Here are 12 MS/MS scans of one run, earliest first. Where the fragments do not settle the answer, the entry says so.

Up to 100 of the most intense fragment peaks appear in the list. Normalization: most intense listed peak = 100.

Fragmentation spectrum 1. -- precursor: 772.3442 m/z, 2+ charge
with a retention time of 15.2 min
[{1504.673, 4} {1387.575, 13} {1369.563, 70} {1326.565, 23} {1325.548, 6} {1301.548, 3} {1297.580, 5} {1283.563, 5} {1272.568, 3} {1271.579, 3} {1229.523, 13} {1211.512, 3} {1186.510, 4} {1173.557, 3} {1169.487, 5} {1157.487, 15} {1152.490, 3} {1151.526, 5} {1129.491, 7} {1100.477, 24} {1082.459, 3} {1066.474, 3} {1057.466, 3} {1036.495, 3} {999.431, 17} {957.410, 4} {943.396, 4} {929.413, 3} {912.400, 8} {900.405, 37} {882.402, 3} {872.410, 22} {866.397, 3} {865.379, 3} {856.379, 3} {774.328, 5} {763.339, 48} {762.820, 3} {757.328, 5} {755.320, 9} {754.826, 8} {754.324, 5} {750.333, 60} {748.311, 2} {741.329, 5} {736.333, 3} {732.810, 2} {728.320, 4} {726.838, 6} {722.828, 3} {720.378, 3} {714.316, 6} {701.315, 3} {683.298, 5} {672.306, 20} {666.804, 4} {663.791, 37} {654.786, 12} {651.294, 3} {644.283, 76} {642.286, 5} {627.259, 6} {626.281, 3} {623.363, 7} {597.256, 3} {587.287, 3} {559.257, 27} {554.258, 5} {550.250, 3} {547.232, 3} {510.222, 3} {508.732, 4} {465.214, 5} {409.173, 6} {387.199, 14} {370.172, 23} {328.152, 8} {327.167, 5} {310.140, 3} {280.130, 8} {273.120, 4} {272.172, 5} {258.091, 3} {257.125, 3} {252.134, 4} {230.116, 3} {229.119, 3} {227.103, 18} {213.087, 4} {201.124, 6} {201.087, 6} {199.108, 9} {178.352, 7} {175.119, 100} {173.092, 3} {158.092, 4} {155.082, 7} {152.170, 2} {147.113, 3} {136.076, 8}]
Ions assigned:
175.119 y(1)
644.283 y(5)
1369.563 b(12)
763.339 parent-H2O 2+
900.405 b(8)
663.791 y(11)-NH3 2+
559.257 y(9) 2+
1100.477 y(9)-NH3
370.172 y(3)-NH3
1326.565 y(11)-NH3
872.410 a(8)
672.306 y(11) 2+
227.103 int PE
999.431 y(8)-NH3
1157.487 b(10)
387.199 y(3)
1229.523 y(10)-NH3
199.108 int TP
755.320 y(6)-H2O
280.130 b(3)-H2O
912.400 y(7)-NH3
328.152 int TPE
1129.491 a(10)
201.087 b(2)
714.316 y(12)-NH3 2+
627.259 y(5)-NH3
409.173 b(4)-H2O
465.214 y(7) 2+
508.732 y(8) 2+
158.092 y(1)-NH3
213.087 int PD
273.120 y(2)-NH3
258.091 int PC[Carbamidomethyl]
173.092 a(2)
547.232 y(4)
882.402 b(8)-H2O
722.828 y(12) 2+
310.140 int TPE-H2O
550.250 y(9)-H2O 2+
510.222 b(5)-H2O
597.256 b(6)-H2O
Leading candidate: [Acetyl]-GTPETSREPC[Carbamidomethyl]PDR
Confidence in the match: very strong

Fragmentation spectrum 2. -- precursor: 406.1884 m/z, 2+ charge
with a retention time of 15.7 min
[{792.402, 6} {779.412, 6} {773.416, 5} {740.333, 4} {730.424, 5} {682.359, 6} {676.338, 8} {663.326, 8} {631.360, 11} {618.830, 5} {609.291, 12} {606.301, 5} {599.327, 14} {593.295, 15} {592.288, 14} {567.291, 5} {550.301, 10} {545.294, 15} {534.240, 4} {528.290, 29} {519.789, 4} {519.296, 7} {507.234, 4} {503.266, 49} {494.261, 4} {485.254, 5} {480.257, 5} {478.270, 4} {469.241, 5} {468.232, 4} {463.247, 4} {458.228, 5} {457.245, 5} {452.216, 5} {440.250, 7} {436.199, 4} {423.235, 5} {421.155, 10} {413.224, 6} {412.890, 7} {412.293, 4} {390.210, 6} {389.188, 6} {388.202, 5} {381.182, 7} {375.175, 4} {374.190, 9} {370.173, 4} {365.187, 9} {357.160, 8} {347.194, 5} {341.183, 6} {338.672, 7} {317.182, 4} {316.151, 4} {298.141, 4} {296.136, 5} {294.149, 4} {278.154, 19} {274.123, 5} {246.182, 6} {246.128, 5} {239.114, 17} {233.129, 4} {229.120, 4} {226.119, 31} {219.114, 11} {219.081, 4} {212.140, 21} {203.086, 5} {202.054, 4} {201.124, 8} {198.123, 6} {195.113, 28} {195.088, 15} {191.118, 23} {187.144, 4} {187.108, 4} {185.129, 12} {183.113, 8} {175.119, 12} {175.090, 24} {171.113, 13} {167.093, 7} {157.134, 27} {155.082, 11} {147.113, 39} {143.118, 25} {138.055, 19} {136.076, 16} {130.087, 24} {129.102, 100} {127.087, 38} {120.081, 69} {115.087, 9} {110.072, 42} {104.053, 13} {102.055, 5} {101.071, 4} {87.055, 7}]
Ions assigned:
129.102 y(1)-H2O
147.113 y(1)
130.087 y(1)-NH3
278.154 y(2)
593.295 y(5)
104.053 M immonium
155.082 b(2)-CH4SO
374.190 parent-CH4SO 2+
365.187 y(3)
676.338 y(6)-CH4SO
740.333 y(6)
478.270 y(4)
219.081 b(2)
Leading candidate: AM[Oxidation]DLSMK
Confidence in the match: moderate
Could also be: AMDLSM[Oxidation]K (very weak)
Same sequence; the site is what is uncertain.

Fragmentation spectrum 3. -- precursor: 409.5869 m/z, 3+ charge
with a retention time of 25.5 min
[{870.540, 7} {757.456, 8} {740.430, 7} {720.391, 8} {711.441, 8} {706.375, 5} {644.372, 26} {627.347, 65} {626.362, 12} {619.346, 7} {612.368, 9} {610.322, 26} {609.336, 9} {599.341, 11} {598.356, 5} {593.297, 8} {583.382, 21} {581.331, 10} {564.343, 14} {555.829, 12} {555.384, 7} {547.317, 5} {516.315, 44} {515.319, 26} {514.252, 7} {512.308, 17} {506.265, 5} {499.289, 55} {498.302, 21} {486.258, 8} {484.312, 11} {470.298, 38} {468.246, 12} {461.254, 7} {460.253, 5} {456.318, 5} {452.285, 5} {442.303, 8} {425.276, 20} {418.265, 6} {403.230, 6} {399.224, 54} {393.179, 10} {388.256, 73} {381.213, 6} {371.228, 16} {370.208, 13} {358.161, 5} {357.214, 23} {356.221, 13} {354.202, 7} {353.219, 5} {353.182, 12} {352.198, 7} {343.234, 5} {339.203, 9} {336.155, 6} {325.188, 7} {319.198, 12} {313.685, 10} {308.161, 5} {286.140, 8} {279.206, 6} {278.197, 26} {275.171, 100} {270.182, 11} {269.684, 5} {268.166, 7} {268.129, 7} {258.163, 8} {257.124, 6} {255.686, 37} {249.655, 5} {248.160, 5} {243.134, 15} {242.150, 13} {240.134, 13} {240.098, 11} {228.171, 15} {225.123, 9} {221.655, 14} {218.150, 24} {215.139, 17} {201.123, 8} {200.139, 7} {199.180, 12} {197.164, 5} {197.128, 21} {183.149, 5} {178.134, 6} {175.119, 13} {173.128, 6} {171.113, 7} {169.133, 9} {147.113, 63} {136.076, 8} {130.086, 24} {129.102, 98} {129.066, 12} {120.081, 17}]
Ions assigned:
275.171 y(3)
129.102 y(1)-H2O
388.256 y(4)
627.347 y(6)-NH3
147.113 y(1)
499.289 y(5)-NH3
516.315 y(5)
470.298 b(4)
644.372 y(6)
130.086 y(1)-NH3
218.150 y(2)
357.214 b(3)
583.382 b(5)
215.139 int EL-CO
371.228 y(4)-NH3
228.171 b(2)
243.134 int EL
564.343 y(10) 2+
242.150 int LQ
370.208 int LQQ
356.221 b(6) 2+
555.829 y(10)-NH3 2+
129.066 int GA
484.312 int KELL
339.203 b(3)-H2O
225.123 int EL-H2O
711.441 b(6)
201.123 y(2)-NH3
442.303 a(4)
757.456 y(7)
171.113 int LG
870.540 y(8)
555.384 a(5)
200.139 y(2)-H2O
740.430 y(7)-NH3
257.124 int QQ
452.285 b(4)-H2O
Leading candidate: VKELLQQLGAK
Confidence in the match: very strong

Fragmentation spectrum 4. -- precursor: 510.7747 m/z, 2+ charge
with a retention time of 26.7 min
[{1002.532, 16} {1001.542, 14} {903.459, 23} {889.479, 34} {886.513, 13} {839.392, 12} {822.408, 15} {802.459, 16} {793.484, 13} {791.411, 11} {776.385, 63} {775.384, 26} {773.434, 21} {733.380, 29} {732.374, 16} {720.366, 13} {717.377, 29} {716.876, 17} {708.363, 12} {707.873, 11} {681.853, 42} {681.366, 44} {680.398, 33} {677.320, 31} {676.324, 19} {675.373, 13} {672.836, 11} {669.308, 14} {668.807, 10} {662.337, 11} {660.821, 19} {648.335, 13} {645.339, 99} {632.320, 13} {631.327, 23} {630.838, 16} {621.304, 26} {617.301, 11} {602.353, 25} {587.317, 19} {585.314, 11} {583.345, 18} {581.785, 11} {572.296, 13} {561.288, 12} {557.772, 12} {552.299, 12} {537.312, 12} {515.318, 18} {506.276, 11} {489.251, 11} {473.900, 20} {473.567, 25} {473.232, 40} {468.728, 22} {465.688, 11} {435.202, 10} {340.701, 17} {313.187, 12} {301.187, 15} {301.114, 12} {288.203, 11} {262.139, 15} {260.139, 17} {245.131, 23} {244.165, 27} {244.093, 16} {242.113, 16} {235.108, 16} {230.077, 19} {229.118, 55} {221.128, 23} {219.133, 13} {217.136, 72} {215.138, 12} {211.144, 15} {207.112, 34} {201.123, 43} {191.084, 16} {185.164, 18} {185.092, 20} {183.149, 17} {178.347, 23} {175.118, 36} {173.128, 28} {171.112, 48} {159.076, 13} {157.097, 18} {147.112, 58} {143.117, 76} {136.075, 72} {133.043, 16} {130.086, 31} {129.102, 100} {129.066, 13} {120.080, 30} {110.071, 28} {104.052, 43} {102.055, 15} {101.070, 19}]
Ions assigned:
129.102 y(1)-H2O
147.112 y(1)
104.052 M immonium
130.086 y(1)-NH3
602.353 y(6)
515.318 y(5)
802.459 y(8)
191.084 a(2)
585.314 y(6)-NH3
Leading candidate: MSSLSPLTGK
Confidence in the match: strong
Likely interfering peptide: VATSATDLKPIMER, charge 3, m/z 511.28; its peaks: b(2) 171.112, y(1) 175.118, y(3) 435.202, y(5) 645.339, y(6) 773.434, y(7) 886.513, y(8) 1001.542

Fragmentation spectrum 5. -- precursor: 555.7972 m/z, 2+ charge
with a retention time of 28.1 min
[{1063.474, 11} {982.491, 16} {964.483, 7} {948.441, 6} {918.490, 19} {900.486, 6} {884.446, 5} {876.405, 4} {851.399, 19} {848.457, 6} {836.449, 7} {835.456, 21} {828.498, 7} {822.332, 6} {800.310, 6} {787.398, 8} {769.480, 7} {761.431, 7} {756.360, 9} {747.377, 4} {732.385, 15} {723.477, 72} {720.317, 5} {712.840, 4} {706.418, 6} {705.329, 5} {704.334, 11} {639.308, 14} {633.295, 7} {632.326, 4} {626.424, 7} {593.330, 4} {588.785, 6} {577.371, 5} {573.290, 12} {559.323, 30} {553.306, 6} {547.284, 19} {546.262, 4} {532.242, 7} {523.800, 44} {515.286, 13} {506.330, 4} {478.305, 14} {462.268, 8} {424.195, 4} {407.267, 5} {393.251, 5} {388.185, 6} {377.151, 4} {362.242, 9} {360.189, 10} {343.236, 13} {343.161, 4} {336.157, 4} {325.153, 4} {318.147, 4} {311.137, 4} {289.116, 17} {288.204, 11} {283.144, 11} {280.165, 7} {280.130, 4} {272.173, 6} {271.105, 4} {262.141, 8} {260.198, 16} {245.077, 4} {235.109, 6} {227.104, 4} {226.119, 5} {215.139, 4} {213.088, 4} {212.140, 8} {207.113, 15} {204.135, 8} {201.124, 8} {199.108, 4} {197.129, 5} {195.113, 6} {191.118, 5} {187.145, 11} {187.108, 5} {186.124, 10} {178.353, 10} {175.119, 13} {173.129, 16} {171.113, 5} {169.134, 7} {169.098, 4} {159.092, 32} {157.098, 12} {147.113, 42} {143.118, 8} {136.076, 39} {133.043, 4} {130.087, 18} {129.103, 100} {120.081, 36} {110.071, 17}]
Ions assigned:
129.103 y(1)-H2O
523.800 parent-CH4SO 2+
147.113 y(1)
120.081 F immonium
835.456 y(7)
851.399 b(7)
547.284 parent-NH3 2+
918.490 y(8)-CH4SO
130.087 y(1)-NH3
982.491 y(8)
260.198 y(2)
478.305 y(4)
704.334 b(6)
212.140 b(2)-CH4SO
787.398 b(7)-CH4SO
633.295 b(5)
964.483 b(8)
900.486 b(8)-CH4SO
706.418 y(6)
407.267 y(3)
593.330 y(5)
Leading candidate: KM[Oxidation]ELDAFLK
Confidence in the match: very strong

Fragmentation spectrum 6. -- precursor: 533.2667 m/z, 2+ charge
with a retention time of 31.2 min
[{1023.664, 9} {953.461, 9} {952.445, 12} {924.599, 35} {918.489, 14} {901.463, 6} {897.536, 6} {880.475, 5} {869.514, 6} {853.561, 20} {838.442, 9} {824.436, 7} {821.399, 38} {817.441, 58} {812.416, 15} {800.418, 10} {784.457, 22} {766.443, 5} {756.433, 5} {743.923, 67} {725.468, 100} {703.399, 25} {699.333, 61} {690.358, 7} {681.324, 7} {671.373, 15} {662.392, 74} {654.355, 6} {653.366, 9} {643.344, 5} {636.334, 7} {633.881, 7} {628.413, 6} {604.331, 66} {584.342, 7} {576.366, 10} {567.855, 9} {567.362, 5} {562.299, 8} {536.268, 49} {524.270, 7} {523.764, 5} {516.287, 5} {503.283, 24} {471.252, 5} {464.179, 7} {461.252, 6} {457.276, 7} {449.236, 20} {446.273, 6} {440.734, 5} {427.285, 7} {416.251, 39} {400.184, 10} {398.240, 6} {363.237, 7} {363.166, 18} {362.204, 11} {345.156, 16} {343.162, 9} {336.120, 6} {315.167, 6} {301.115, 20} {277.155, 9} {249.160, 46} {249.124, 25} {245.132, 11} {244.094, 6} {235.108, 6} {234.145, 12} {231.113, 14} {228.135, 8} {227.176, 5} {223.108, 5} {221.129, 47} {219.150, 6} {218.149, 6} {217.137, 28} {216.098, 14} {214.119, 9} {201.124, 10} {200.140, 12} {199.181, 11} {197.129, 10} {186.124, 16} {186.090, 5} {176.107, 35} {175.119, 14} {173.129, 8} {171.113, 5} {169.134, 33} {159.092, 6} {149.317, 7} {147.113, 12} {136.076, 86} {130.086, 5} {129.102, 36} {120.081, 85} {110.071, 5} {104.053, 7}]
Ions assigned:
821.399 y(7)
129.102 y(1)-H2O
217.137 a(2)
200.140 y(2)-H2O
147.113 y(1)
952.445 y(8)
245.132 b(2)
201.124 y(2)-NH3
562.299 y(5)
104.053 M immonium
690.358 y(6)
218.149 y(2)
159.092 W immonium
461.252 y(4)
130.086 y(1)-NH3
Leading candidate: LMMQTWGAK
Confidence in the match: strong
Likely interfering peptide: LKNDISLLYSSGASK, charge 3, m/z 532.63; its peaks: y(2) 234.145, y(4) 362.204, y(5) 449.236, y(6) 536.268, b(5) 584.342, b(6) 671.373, y(7) 699.333, b(7) 784.457, y(8) 812.416, b(8) 897.536

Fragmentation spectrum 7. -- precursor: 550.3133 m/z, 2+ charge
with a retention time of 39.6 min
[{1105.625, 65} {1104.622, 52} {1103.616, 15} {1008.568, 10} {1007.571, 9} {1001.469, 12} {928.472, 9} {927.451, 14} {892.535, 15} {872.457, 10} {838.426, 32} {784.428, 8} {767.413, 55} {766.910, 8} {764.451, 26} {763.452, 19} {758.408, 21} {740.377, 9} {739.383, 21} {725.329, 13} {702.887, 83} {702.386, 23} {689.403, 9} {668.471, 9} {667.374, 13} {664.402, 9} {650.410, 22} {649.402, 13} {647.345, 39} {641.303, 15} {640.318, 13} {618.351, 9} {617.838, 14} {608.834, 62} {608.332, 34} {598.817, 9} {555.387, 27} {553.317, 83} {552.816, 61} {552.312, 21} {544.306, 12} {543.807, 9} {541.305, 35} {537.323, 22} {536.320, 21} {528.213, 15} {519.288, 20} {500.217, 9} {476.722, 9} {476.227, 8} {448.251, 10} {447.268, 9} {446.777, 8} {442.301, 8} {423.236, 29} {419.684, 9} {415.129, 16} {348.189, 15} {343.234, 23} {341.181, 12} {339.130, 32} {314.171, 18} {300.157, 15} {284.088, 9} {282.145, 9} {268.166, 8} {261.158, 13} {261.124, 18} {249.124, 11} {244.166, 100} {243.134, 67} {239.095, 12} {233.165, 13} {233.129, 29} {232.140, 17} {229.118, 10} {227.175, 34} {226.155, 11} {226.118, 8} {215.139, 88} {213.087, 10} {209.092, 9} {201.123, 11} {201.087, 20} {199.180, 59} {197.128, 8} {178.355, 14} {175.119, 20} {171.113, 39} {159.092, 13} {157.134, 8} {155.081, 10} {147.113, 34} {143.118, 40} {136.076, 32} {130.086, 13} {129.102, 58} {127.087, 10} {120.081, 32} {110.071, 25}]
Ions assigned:
244.166 y(2)
129.102 y(1)-H2O
541.305 parent-H2O 2+
147.113 y(1)
555.387 y(5)
343.234 y(3)
739.383 b(7)-H2O
415.129 b(4)-NH3
528.213 b(5)-NH3
641.303 b(6)-NH3
130.086 y(1)-NH3
640.318 b(6)-H2O
226.155 y(2)-H2O
668.471 y(6)
284.088 b(3)-NH3
442.301 y(4)
Leading candidate: QGDMILVVPK
Confidence in the match: very strong
Likely interfering peptide: IEAVEPDKNLITFR, charge 3, m/z 548.97; its peaks: y(1) 175.119, b(2) 243.134, b(3) 314.171, y(3) 423.236, y(4) 536.320, y(5) 649.402, y(6) 763.452, y(9) 1103.616

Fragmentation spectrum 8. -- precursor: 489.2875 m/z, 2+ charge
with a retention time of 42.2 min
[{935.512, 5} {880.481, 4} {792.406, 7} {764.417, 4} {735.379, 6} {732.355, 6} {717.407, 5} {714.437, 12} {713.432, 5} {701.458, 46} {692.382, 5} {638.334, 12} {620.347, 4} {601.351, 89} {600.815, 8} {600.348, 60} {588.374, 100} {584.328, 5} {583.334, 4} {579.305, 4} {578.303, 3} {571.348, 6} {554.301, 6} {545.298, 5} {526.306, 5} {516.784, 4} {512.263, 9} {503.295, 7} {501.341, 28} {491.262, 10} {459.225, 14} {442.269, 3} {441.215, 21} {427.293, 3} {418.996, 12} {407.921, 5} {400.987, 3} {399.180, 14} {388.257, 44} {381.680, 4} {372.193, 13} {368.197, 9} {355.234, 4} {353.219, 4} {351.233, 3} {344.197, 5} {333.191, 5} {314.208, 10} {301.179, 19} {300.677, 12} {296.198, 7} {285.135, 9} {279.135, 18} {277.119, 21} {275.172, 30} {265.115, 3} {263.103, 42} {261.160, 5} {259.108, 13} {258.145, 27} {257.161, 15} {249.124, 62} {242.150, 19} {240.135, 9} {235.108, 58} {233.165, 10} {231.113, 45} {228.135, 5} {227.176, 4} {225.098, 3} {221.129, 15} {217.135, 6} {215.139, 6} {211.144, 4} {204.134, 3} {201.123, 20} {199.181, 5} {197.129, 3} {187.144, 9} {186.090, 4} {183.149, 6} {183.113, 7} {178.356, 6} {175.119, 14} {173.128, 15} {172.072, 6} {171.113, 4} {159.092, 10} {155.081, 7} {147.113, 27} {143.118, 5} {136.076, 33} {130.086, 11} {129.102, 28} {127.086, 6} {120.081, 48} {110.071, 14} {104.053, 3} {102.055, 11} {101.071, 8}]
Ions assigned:
588.374 y(5)
249.124 a(2)
120.081 F immonium
701.458 y(6)
388.257 y(3)
275.172 y(2)
129.102 y(1)-H2O
501.341 y(4)
258.145 y(2)-NH3
147.113 y(1)
277.119 b(2)
257.161 y(2)-H2O
459.225 b(4)-H2O
259.108 b(2)-H2O
372.193 b(3)-H2O
102.055 a(1)
130.086 y(1)-NH3
314.208 int LSI
101.071 Q immonium
296.198 int LSI-H2O
571.348 y(5)-NH3
355.234 int IIQ
351.233 y(6) 2+
427.293 int LSII
442.269 int SIIQ
Leading candidate: EFLSIIQK
Confidence in the match: very strong

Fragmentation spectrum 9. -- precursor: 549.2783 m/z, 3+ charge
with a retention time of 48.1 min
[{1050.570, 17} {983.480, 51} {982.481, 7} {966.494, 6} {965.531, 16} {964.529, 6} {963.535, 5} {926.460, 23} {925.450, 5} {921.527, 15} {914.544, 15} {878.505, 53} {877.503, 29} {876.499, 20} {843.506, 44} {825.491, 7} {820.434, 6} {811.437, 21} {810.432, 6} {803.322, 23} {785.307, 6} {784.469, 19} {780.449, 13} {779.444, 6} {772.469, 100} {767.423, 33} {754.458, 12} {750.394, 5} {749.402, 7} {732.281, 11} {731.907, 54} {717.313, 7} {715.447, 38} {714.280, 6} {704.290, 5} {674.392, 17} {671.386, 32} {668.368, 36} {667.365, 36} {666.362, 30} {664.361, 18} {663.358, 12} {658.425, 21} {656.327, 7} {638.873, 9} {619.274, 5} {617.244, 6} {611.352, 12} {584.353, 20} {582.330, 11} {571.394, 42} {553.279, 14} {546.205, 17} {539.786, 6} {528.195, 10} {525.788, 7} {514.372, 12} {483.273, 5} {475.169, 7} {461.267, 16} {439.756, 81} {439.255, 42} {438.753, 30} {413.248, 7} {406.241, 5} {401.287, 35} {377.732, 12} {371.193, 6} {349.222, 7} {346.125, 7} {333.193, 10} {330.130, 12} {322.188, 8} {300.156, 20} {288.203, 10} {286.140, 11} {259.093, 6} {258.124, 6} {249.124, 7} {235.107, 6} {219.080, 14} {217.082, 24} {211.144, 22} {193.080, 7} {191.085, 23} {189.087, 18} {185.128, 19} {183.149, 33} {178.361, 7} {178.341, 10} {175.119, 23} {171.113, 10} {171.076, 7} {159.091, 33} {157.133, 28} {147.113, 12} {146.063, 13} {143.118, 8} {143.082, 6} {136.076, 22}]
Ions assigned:
772.469 y(8)
843.506 y(9)
571.394 y(5)
715.447 y(7)
401.287 y(3)
159.091 W immonium
217.082 b(2)
803.322 b(7)
175.119 y(1)
658.425 y(6)
189.087 a(2)
546.205 b(5)
914.544 y(10)
377.732 y(8)-H2O 2+
330.130 int EEA
754.458 y(8)-H2O
514.372 y(4)
732.281 b(6)
528.195 b(5)-H2O
288.203 y(2)
349.222 y(7)-H2O 2+
825.491 y(9)-H2O
475.169 b(4)
346.125 b(3)
413.248 y(9)-H2O 2+
785.307 b(7)-H2O
714.280 b(6)-H2O
704.290 a(6)
Leading candidate: SEEEAWAAGGSGILLR
Confidence in the match: very strong
Likely interfering peptide: MSPILGYWK, charge 2, m/z 547.79; its peaks: y(1) 147.113, b(2) 219.080, y(2) 333.193, y(4) 553.279, y(5) 666.362, y(6) 779.444, y(7) 876.499, y(8) 963.535

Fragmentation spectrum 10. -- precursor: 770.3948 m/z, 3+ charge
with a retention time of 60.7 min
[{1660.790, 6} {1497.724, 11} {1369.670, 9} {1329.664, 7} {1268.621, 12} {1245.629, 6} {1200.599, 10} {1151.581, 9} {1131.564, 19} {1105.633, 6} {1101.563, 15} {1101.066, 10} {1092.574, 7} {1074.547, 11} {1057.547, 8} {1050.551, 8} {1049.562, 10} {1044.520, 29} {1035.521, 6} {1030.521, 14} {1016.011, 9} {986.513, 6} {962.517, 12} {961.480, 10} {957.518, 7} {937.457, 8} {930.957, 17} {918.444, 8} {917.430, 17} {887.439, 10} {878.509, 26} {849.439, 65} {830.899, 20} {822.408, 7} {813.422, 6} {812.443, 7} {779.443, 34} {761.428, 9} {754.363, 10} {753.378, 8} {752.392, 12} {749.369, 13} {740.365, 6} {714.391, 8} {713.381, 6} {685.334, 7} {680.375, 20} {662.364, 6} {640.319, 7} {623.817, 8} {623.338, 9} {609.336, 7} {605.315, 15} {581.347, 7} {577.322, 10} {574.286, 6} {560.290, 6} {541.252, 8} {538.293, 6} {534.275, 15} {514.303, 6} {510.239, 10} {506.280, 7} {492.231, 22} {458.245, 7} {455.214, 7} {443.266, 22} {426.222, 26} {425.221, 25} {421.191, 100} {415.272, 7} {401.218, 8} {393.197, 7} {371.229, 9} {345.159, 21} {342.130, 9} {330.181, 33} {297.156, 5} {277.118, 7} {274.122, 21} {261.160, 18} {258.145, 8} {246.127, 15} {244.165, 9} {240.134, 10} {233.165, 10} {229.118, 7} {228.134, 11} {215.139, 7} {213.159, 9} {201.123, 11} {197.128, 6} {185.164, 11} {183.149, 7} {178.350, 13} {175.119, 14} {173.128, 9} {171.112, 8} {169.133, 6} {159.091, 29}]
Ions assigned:
849.439 y(7)
159.091 W immonium
425.221 y(7) 2+
749.369 y(12) 2+
962.517 y(8)
752.392 y(6)
1074.547 b(9)
1497.724 y(12)
1049.562 y(9)
371.229 b(3)
623.338 y(5)
812.443 b(7)
1329.664 b(11)-H2O
740.365 y(12)-H2O 2+
713.381 b(6)
Leading candidate: LKENLDVFDWSIPEDLFTK
Confidence in the match: very strong

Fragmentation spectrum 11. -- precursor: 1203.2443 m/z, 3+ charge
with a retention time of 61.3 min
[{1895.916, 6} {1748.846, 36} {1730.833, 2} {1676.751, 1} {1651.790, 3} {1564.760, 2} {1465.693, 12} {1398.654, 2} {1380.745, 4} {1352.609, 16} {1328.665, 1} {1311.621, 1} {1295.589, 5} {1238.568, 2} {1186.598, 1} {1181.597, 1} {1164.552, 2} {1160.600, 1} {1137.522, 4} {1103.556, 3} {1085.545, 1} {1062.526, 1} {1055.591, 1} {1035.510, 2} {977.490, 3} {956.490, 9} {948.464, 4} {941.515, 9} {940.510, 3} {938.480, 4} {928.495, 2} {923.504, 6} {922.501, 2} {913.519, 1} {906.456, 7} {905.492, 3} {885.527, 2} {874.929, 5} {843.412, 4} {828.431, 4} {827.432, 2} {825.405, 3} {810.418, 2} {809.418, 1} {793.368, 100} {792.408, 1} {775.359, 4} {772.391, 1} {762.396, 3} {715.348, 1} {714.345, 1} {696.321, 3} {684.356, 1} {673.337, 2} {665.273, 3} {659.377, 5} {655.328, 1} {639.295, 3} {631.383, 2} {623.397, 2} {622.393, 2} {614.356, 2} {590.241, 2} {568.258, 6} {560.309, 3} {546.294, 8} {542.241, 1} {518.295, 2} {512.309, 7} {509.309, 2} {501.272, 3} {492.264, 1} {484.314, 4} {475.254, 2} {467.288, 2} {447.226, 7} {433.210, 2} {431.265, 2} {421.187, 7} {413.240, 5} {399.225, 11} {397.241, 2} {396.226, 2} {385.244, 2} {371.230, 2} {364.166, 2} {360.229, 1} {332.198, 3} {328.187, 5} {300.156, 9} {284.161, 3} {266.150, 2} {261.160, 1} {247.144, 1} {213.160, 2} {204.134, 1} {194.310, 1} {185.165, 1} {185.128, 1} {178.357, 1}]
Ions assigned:
762.396 y(7)
1651.790 b(30) 2+
1398.654 y(12)
1035.510 y(9)
1164.552 y(10)
1311.621 y(11)
492.264 y(4)
1676.751 y(14)
1062.526 b(9)
Leading candidate: DHDKPIQEVIVDLTDGGVDYSFEC[Carbamidomethyl]IGNVSVMR
Confidence in the match: strong
Likely interfering peptide: VLDALFPSVLGGTC[Carbamidomethyl]AIPGAFGC[Carbamidomethyl]GK, charge 2, m/z 1204.11; its peaks: y(2) 204.134, b(2) 213.160, b(3) 328.187, y(3) 364.166, b(4) 399.225, y(4) 421.187, b(5) 512.309, y(5) 568.258, y(6) 639.295, b(6) 659.377, y(7) 696.321, y(8) 793.368, y(9) 906.456, y(10) 977.490, y(11) 1137.522, y(12) 1238.568, y(13) 1295.589, y(14) 1352.609, y(15) 1465.693, y(16) 1564.760, y(18) 1748.846, y(19) 1895.916

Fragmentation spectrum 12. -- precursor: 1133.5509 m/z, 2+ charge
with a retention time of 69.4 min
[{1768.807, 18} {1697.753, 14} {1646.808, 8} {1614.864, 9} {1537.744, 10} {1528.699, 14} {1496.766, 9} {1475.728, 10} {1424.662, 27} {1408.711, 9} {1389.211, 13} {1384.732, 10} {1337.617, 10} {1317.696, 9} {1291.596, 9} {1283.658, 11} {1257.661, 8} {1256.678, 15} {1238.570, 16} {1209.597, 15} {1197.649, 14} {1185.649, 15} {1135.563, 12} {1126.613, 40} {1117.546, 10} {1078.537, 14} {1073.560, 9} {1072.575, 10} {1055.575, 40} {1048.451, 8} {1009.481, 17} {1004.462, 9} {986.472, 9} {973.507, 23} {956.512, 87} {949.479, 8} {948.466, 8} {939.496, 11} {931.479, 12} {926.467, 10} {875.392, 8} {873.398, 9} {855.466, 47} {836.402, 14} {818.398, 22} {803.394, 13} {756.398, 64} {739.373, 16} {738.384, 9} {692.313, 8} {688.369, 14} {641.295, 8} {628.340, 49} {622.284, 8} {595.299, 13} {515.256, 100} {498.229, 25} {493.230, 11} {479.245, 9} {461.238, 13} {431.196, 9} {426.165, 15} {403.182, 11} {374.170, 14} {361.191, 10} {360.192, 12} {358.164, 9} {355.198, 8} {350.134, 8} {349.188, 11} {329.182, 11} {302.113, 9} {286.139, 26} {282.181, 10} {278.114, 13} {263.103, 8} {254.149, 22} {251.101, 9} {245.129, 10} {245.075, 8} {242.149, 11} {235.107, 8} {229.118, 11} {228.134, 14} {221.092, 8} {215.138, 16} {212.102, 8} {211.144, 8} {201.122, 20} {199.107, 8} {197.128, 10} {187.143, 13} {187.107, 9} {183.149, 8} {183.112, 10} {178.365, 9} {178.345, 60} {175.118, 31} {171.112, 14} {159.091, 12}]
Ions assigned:
175.118 y(1)
1424.662 y(12)
286.139 b(3)
1768.807 y(15)
1009.481 y(8)
1238.570 y(10)
1697.753 y(14)
171.112 b(2)
159.091 W immonium
1475.728 b(14)
1537.744 y(13)
1337.617 y(11)
692.313 y(5)
Leading candidate: GIDVIAC[Carbamidomethyl]ISVNDAFVMEAWR
Confidence in the match: strong

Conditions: In terms of species, the sample is from Arabidopsis thaliana. Total protein from 11-day-old whole seedlings, chloroform-methanol precipitation, urea lysis, DTT/iodoacetamide, overnight tryptic digestion, C18 desalting; label-free LC-MS/MS on an Orbitrap Fusion Lumos. Conditions of this sample: material: whole seedlings; time: 11 days old. Peptides were generated by digestion with trypsin. Instrument used: Orbitrap Fusion Lumos. Fragmentation used: HCD.